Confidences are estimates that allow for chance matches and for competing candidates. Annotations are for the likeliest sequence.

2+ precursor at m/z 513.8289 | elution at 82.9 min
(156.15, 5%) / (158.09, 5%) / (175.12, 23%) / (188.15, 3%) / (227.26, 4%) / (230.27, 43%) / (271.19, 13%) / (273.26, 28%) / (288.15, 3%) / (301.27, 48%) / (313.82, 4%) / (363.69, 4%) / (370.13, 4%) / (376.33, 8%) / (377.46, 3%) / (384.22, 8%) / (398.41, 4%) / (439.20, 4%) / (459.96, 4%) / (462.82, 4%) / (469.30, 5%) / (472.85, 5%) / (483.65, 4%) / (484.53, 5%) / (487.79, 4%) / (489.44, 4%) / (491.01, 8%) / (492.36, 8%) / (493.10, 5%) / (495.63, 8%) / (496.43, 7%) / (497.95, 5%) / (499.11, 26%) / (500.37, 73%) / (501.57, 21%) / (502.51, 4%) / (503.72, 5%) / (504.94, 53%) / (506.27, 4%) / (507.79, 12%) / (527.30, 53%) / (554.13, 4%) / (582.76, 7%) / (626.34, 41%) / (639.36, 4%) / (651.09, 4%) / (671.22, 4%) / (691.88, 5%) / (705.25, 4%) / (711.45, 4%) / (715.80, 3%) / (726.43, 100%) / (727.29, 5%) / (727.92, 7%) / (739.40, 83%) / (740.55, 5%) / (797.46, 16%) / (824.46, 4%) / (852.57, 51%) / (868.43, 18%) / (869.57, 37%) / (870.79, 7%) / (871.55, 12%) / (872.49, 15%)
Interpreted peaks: 158.09 y1-NH3, 175.12 y1, 271.19 y2-NH3, 273.26 a1, 288.15 y2, 301.27 b1, 363.69 y6^2+, 384.22 y3-NH3, 500.37 y4, 504.94 p-H2O^2+, 527.30 b3, 626.34 b4, 711.45 a5, 726.43 y6, 727.29 y6 M+1, 739.40 b5, 740.55 b5 M+1, 852.57 b6
Sequence: (tmt)-APEVLLR [toss-up] or (tmt)-APEVLIR [toss-up]
The sequence fits with Ile and with Leu.

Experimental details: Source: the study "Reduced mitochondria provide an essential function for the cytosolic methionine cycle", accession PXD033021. The material is from Paratrimastix pyriformis. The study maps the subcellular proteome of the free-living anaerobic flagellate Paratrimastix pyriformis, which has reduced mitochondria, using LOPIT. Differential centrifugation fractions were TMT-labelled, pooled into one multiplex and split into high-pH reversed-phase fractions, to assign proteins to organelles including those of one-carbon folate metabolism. Conditions of this sample: material: cells; tmt channels: differential centrifugation subcellular fractions (LOPIT). Protease used: trypsin. MS2 spectra: CID, acquired on Orbitrap Fusion. Expect fragment mass errors of up to 0.5 m/z.